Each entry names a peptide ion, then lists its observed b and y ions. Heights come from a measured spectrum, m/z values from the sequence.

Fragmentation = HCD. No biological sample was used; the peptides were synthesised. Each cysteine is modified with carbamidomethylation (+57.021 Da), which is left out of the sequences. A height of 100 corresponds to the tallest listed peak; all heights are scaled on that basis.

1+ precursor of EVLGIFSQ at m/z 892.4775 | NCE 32
(147.08 41%) y1
(229.12 32%) b2
(234.11 59%) y2
(342.20 12%) b3
(381.18 23%) y3
(399.22 100%) b4
(512.31 23%) b5
(664.37 10%) y6

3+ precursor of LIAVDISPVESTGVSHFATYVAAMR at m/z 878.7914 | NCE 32
(175.12 12%) y1
(227.18 100%) b2
(298.21 65%) b3
(306.16 4%) y2
(377.20 7%) y3
(397.28 6%) b4
(448.23 13%) y4
(512.31 16%) b5
(547.30 8%) y5
(583.79 2%) y10^2
(625.39 2%) b6
(627.31 3%) y11^2
(705.35 4%) y13^2
(710.37 8%) y6
(755.88 6%) y14^2
(799.39 13%) y15^2
(803.43 1%) b16^2
(811.41 13%) y7
(863.91 12%) y16^2
(882.45 20%) y8
(913.45 3%) y17^2
(961.98 61%) y18^2
(1005.49 40%) y19^2
(1029.52 21%) y9
(1044.54 1%) b20^2
(1062.03 8%) y20^2
(1119.55 17%) y21^2
(1166.58 16%) y10
(1169.08 5%) y22^2
(1204.60 9%) y23^2
(1253.61 31%) y11
(1352.68 5%) y12
(1409.70 14%) y13
(1510.75 8%) y14
(1597.78 8%) y15
(1726.82 5%) y16
(1922.94 4%) y18

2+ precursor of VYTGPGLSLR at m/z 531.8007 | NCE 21
(175.12 1%) y1
(263.14 47%) b2
(321.70 9%) y6^2
(350.21 2%) y7^2
(364.19 14%) b3
(375.24 6%) y3
(400.73 22%) y8^2
(421.21 5%) b4
(482.27 10%) y9^2
(545.34 2%) y5
(642.39 28%) y6
(688.37 2%) b7
(699.41 34%) y7
(800.46 100%) y8
(963.53 7%) y9